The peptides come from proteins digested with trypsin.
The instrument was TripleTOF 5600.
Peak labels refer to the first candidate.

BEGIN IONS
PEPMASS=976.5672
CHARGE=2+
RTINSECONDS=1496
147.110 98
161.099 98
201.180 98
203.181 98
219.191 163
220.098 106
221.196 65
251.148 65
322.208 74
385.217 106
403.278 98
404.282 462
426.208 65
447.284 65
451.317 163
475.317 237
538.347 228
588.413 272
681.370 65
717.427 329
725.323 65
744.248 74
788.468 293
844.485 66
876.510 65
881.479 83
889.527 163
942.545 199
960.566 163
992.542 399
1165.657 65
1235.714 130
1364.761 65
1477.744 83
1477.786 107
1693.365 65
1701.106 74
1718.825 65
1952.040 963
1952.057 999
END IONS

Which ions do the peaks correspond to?
404.282 [b1] | 992.542 [y6] | 788.468 [b5] | 588.413 [b3] | 475.317 [b2] | 538.347 [y2] | 942.545 [b7-18] | 451.317 [y1] | 960.566 [b7] | 889.527 [b6] | 1477.786 [y11]

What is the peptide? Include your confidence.
(itraq8)-VALEATAPDLESK(itraq8) (confidence 99%)

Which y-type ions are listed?
y1, y2, y6 and y11.